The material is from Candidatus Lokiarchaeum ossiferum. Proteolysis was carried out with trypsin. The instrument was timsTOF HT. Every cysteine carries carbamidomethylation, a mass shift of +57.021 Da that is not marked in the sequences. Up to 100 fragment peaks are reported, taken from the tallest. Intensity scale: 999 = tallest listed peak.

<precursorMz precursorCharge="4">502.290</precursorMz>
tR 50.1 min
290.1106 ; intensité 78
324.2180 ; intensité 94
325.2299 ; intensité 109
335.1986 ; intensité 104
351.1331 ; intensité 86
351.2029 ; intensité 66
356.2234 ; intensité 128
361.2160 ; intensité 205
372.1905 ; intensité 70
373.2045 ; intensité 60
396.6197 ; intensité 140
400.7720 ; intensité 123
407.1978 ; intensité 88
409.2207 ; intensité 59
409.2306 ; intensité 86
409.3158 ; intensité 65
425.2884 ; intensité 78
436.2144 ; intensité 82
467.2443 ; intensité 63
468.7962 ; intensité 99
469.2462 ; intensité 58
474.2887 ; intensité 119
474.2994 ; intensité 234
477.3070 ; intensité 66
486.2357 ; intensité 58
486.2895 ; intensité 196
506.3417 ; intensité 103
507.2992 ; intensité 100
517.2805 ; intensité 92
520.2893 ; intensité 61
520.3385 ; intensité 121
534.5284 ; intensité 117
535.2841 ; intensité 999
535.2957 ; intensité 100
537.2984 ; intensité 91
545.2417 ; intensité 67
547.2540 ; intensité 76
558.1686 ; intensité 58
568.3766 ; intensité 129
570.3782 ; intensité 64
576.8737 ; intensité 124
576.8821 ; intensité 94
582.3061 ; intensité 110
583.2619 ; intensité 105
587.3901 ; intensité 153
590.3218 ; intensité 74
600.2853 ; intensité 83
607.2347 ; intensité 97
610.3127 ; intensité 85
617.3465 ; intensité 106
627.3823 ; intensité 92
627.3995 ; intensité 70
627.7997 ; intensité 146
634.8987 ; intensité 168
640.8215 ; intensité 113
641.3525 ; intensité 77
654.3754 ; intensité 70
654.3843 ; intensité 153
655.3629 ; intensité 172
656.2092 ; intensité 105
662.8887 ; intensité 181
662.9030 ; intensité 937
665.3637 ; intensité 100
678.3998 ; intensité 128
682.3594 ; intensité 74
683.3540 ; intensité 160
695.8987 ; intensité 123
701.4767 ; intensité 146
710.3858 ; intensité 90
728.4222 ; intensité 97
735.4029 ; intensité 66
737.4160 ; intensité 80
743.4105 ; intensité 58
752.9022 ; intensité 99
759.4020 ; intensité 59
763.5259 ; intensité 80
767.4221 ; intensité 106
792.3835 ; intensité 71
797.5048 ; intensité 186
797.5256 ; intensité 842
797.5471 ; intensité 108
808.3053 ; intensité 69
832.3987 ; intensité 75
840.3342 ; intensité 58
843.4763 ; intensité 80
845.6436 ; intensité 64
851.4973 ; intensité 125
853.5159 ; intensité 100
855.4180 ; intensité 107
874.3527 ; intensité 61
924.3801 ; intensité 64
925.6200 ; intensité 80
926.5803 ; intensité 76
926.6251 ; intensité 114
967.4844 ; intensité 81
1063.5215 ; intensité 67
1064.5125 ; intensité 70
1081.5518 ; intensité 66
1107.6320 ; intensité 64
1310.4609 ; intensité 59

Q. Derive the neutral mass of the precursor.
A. (m/z − 1.00728) × 4 = 2005.131 Da.

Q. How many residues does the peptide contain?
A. Residues: 18.

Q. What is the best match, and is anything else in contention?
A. KSGYVFGDINKPLLLSVR
Reliability: almost certain, 99%

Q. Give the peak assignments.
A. 361.2160 is y3; 436.2144 is b4; 474.2994 is y4; 517.2805 is b5-18; 520.3385 is y9^2+; 535.2841 is b5; 576.8737 is y10^2+; 587.3901 is y5; 654.3843 is y12-17^2+; 662.9030 is y12^2+; 682.3594 is b6; 710.3858 is b13^2+; 797.5256 is y7; 925.6200 is y8; 967.4844 is b9; 1063.5215 is b10-18; 1064.5125 is b10-17; 1081.5518 is b10